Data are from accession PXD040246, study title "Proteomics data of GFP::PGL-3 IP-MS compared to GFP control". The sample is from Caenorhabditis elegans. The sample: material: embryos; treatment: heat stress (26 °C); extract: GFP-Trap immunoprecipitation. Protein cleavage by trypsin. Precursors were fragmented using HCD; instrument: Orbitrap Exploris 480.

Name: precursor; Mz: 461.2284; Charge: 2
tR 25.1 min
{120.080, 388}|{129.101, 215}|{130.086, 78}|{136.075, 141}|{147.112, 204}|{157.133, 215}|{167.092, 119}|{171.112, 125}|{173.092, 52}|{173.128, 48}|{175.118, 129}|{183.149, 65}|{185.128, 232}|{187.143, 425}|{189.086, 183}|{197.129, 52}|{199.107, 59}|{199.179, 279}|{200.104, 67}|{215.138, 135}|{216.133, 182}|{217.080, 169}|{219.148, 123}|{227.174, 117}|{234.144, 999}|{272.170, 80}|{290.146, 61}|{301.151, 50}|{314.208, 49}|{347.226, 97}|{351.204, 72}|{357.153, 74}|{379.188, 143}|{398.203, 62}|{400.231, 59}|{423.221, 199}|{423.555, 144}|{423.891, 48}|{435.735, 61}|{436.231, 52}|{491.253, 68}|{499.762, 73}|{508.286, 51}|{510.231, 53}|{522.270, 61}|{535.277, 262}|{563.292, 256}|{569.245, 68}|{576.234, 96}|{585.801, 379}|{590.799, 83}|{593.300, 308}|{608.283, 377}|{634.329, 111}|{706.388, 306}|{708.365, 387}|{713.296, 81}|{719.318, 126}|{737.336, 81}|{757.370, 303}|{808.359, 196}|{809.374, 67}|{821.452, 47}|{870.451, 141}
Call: IAEPC[+57.0215]FGK (0.98)
PTMs: carbamidomethylation on C5; Formula: C41H64N10O12S; Monoisotopic mass: 920.4426 Da; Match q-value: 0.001; Protein match: Alcohol dehydrogenase transcription factor myb/sant-like protein (madf-3, Q9N5M0); Organism: Caenorhabditis elegans
Peak annotations: 120.080: imm. F, 129.101: y1-H2O, 130.086: y1-NH3, 147.112: y1, 157.133: a2, 185.128: b2, 351.204: y3, 608.283: y5, 719.318: y6-H2O, 737.336: y6, 808.359: y7